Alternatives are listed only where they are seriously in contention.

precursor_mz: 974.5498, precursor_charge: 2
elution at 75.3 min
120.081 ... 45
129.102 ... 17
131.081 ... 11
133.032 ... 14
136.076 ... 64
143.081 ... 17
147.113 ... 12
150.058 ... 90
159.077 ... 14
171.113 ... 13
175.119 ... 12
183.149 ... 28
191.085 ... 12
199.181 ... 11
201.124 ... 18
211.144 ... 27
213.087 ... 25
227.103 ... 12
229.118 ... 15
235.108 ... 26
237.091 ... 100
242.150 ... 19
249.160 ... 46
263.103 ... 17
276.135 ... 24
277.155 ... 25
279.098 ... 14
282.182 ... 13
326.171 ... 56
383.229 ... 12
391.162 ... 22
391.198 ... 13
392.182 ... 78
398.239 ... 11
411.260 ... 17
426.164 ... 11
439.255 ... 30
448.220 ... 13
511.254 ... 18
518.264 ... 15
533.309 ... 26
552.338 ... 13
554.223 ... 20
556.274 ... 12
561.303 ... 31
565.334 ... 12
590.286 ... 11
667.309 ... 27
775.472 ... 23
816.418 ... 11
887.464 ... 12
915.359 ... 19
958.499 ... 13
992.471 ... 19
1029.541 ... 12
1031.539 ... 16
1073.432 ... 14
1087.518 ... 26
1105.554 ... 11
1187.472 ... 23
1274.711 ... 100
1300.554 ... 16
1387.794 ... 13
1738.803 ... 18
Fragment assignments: 147.113 -> y1 +K, 1274.711 -> y14, 1387.794 -> y15 +I, 171.113 -> b2 +GI, 242.150 -> b3 +A, 561.303 -> b6 +YGV, 129.102 -> y1-H2O, 533.309 -> a6, 120.081 -> immonium F, 136.076 -> immonium Y
Proposed sequence: GIAYGVIPGVSSVFAAAAAVK, 0.90
Theoretical neutral mass: 1947.0829 Da | Mass error: +1.1 ppm | Observed mass: 1947.085 Da

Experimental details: Protease used: trypsin. Spectra were recorded on Orbitrap Exploris 480 using HCD fragmentation.